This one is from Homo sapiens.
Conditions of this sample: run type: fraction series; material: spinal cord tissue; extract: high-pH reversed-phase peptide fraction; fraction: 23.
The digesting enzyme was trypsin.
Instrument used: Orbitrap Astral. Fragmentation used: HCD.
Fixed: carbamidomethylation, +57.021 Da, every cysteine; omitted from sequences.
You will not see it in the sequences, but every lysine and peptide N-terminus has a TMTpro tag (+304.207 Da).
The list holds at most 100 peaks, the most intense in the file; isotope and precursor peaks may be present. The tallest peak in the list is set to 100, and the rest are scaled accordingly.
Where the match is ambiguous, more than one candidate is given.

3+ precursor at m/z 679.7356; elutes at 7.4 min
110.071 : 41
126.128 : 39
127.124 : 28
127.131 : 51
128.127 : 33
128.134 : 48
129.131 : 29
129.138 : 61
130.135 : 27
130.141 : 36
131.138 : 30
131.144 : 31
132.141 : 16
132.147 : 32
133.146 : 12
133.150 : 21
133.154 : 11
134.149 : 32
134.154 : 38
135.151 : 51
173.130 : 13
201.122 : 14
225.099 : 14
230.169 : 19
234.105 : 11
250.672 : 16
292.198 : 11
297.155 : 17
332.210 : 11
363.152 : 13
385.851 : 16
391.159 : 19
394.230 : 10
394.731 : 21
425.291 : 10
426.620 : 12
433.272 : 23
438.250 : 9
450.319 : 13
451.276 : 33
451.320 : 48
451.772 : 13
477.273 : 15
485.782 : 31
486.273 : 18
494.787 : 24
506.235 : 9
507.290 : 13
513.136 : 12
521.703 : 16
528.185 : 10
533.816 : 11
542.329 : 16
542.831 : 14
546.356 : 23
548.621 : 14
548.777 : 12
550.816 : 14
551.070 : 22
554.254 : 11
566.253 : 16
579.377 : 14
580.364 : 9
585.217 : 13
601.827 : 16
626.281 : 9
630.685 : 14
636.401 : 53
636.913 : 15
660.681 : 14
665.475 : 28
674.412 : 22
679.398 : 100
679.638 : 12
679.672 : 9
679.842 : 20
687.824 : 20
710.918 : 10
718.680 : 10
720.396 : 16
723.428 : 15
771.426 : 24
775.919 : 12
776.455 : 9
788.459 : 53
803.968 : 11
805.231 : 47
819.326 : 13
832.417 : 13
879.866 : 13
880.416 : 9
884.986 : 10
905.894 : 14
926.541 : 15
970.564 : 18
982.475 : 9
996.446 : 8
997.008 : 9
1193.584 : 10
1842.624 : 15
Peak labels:
  126.128 tag reporter
  127.124 tag reporter
  127.131 tag reporter
  128.127 tag reporter
  128.134 tag reporter
  129.131 tag reporter
  129.138 tag reporter
  130.135 tag reporter
  130.141 tag reporter
  131.138 tag reporter
  131.144 tag reporter
  132.141 tag reporter
  132.147 tag reporter
  133.146 tag reporter
  133.150 tag reporter
  133.154 tag reporter
  134.149 tag reporter
  134.154 tag reporter
  135.151 tag reporter
  433.272 b1
  451.320 y1
  546.356 b2
  579.377 y3
  636.401 y4
  674.412 b3
  723.428 y5
  771.426 b4-NH3
  776.455 y6-H2O
  788.459 b4
  970.564 b6-H2O
Peptide call: QLQNISLAAASGGAK, confident
PTMs: only the fixed ones
Chemical formula: C76[13C]14H155N21[15N]4O27
Calculated monoisotopic mass: 2036.1875 Da
Precursor error: -1.3 ppm
Backbone bonds with an ion: 8 of 14
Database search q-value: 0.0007
From protein: Cytoplasmic dynein 1 heavy chain 1 (DYNC1H1, Q14204)
Taxon: Homo sapiens
Observed mass: 2036.185 Da
Stretches of unproven order: I5-A10, G13-A14